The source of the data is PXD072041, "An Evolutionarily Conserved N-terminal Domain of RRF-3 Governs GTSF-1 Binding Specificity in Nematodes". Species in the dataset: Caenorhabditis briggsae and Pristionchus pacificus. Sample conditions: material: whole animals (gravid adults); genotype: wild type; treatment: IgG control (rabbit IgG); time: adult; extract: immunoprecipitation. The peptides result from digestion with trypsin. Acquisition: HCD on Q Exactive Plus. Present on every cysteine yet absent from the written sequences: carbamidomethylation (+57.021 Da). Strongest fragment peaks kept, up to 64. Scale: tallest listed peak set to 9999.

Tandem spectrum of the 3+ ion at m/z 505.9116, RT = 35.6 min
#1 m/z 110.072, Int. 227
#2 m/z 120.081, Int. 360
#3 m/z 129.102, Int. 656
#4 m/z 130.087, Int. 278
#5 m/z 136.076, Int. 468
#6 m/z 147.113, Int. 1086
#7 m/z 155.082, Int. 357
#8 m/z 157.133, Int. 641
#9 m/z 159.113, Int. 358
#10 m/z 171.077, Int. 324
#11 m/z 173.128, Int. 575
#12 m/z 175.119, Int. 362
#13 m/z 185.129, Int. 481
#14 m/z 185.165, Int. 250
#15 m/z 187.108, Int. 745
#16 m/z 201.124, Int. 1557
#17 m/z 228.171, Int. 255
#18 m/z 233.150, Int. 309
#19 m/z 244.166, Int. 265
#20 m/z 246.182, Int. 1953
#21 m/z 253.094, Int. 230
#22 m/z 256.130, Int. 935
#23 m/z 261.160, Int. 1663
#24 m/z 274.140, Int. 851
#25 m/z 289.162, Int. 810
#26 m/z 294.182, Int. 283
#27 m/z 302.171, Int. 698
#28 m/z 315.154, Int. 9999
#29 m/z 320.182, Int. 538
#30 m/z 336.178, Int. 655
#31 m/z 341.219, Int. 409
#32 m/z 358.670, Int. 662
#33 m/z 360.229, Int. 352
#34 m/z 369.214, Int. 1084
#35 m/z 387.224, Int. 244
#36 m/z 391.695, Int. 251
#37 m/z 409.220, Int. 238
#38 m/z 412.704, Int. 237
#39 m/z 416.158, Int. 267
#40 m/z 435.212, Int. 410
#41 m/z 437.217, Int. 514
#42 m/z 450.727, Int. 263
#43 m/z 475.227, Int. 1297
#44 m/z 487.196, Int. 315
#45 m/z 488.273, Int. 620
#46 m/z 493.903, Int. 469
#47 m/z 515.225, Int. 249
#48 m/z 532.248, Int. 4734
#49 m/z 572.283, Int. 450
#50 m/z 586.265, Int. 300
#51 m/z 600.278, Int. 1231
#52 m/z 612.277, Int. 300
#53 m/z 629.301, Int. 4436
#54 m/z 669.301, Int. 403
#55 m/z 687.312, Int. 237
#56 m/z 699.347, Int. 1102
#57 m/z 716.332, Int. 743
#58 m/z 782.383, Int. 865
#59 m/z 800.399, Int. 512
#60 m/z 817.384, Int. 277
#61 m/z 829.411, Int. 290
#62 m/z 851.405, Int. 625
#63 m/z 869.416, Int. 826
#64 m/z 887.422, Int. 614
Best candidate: LADHYVTSPGGENR
Estimated probability: 99%
PTMs: none; Formula: C64H98N20O23; Precursor mass error: +1.1 ppm; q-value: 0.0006; Protein match: Acetyl-CoA carboxylase (WBGene00095227, A0A2A6CU41); Protein positions: 161-174; Residues the ladder does not order: L1-A2, D3-H4, G11-E12
Ions assigned:
#1 m/z 110.072, Int. 227 <imm. H>
#2 m/z 120.081, Int. 360 <unassigned>
#3 m/z 129.102, Int. 656 <unassigned>
#4 m/z 130.087, Int. 278 <unassigned>
#5 m/z 136.076, Int. 468 <imm. Y>
#6 m/z 147.113, Int. 1086 <unassigned>
#7 m/z 155.082, Int. 357 <int. PG>
#8 m/z 157.133, Int. 641 <a2+>
#9 m/z 159.113, Int. 358 <unassigned>
#10 m/z 171.077, Int. 324 <unassigned>
#11 m/z 173.128, Int. 575 <int. VT-CO>
#12 m/z 175.119, Int. 362 <y1+>
#13 m/z 185.129, Int. 481 <b2+>
#14 m/z 185.165, Int. 250 <unassigned>
#15 m/z 187.108, Int. 745 <unassigned>
#16 m/z 201.124, Int. 1557 <int. VT>
#17 m/z 228.171, Int. 255 <unassigned>
#18 m/z 233.150, Int. 309 <unassigned>
#19 m/z 244.166, Int. 265 <unassigned>
#20 m/z 246.182, Int. 1953 <unassigned>
#21 m/z 253.094, Int. 230 <int. DH>
#22 m/z 256.130, Int. 935 <unassigned>
#23 m/z 261.160, Int. 1663 <unassigned>
#24 m/z 274.140, Int. 851 <unassigned>
#25 m/z 289.162, Int. 810 <y2+>
#26 m/z 294.182, Int. 283 <unassigned>
#27 m/z 302.171, Int. 698 <unassigned>
#28 m/z 315.154, Int. 9999 <y6++>
#29 m/z 320.182, Int. 538 <unassigned>
#30 m/z 336.178, Int. 655 <unassigned>
#31 m/z 341.219, Int. 409 <unassigned>
#32 m/z 358.670, Int. 662 <y7++>
#33 m/z 360.229, Int. 352 <unassigned>
#34 m/z 369.214, Int. 1084 <unassigned>
#35 m/z 387.224, Int. 244 <unassigned>
#36 m/z 391.695, Int. 251 <b7-H2O++>
#37 m/z 409.220, Int. 238 <a4+>
#38 m/z 412.704, Int. 237 <unassigned>
#39 m/z 416.158, Int. 267 <int. DHY>
#40 m/z 435.212, Int. 410 <b8-H2O++>
#41 m/z 437.217, Int. 514 <b4+>
#42 m/z 450.727, Int. 263 <unassigned>
#43 m/z 475.227, Int. 1297 <y4+>
#44 m/z 487.196, Int. 315 <int. ADHY>
#45 m/z 488.273, Int. 620 <unassigned>
#46 m/z 493.903, Int. 469 <unassigned>
#47 m/z 515.225, Int. 249 <y5-NH3+>
#48 m/z 532.248, Int. 4734 <y5+>
#49 m/z 572.283, Int. 450 <a5+>
#50 m/z 586.265, Int. 300 <unassigned>
#51 m/z 600.278, Int. 1231 <b5+>
#52 m/z 612.277, Int. 300 <y6-NH3+>
#53 m/z 629.301, Int. 4436 <y6+>
#54 m/z 669.301, Int. 403 <unassigned>
#55 m/z 687.312, Int. 237 <unassigned>
#56 m/z 699.347, Int. 1102 <b6+>
#57 m/z 716.332, Int. 743 <y7+>
#58 m/z 782.383, Int. 865 <b7-H2O+>
#59 m/z 800.399, Int. 512 <b7+>
#60 m/z 817.384, Int. 277 <y8+>
#61 m/z 829.411, Int. 290 <unassigned>
#62 m/z 851.405, Int. 625 <unassigned>
#63 m/z 869.416, Int. 826 <b8-H2O+>
#64 m/z 887.422, Int. 614 <b8+>